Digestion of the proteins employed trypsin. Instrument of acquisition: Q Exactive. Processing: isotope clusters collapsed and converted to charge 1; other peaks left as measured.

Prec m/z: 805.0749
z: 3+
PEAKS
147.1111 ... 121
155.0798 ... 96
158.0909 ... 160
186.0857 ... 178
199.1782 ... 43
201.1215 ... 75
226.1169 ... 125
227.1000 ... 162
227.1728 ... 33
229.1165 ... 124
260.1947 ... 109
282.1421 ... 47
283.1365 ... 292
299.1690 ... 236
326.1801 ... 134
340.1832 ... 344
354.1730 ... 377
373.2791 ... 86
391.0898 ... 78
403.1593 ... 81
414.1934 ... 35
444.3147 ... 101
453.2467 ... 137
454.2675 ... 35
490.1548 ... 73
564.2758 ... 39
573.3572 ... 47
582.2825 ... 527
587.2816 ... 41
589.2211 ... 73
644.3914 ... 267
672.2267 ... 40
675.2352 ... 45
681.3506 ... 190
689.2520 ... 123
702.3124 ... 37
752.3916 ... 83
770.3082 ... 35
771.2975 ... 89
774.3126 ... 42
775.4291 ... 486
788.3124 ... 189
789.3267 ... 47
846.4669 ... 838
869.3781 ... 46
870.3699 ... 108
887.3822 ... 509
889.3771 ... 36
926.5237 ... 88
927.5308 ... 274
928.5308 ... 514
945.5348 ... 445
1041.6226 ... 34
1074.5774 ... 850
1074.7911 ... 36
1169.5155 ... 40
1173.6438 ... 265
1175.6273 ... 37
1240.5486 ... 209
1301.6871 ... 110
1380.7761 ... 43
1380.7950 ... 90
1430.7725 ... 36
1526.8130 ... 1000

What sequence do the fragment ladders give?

A precursor at m/z 805.0749 with charge 3+ means a neutral mass of 2412.203 Da.

y-ion series, C-terminus onward, starting at 19.018 (water plus a proton):
y1 147.1111: +128.0933 = K
y2 260.1947: +113.0836 = L/I
y3 373.2791: +113.0844 = L/I
y4 444.3147: +71.0356 = A
y5 573.3572: +129.0425 = E
y6 644.3914: +71.0342 = A
y7 775.4291: +131.0377 = M
y8 846.4669: +71.0378 = A
y9 945.5348: +99.0679 = V
y10 1074.5774: +129.0426 = E
y11 1173.6438: +99.0664 = V
y? 1526.8130: +353.1692 = a gap of unknown composition
End of the y ladder to MH+: 886.40 = a gap of unknown composition

From the N-terminus, the b series, with one proton (1.007) as its origin:
b2 186.0857: +185.0784 = maybe A + N, or G + Q; order not shown
b3 299.1690: +113.0833 = L/I
b4 414.1934: +115.0244 = D
b? 689.2520: +275.0586 = a gap of unknown composition
b? 788.3124: +99.0604 = V
b? 887.3822: +99.0698 = V
b? 1169.5155: +282.1333 = a gap of unknown composition
b? 1240.5486: +71.0331 = A

The steps fix [185.0784 Da]LD[275.0586 Da]VV[282.1333 Da]AVEVAMAEALLK, where a mass stands for residues that they leave open. L is written for L/I.

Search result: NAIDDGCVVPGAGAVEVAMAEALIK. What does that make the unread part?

185.0784 Da is NA, whose residues add up to 185.080.
275.0586 Da is DGC, whose residues add up to 275.058.
282.1333 Da is PGAG, whose residues add up to 282.133.
Total: 2412.203 Da calculated, 2412.203 Da from the precursor.

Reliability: 0.99
What each peak is: {"147.1111": "y1", "260.1947": "y2", "373.2791": "y3", "444.3147": "y4", "573.3572": "y5", "644.3914": "y6", "775.4291": "y7", "846.4669": "y8", "945.5348": "y9", "1074.5774": "y10", "1173.6438": "y11", "1526.8130": "y16", "186.0857": "b2", "299.1690": "b3", "414.1934": "b4", "689.2520": "b7", "788.3124": "b8", "887.3822": "b9", "1169.5155": "b13", "1240.5486": "b14", "927.5308": "y9-H2O", "282.1421": "b3-NH3", "672.2267": "b7-NH3", "770.3082": "b8-H2O", "771.2975": "b8-NH3", "869.3781": "b9-H2O", "158.0909": "a2", "155.0798": "int PG", "199.1782": "int LI-CO", "201.1215": "int ID-CO", "226.1169": "int PGA", "227.1728": "int LI", "229.1165": "int ID", "283.1365": "int PGAG", "354.1730": "int PGAGA", "391.0898": "int DDGC", "403.1593": "int AMAE"}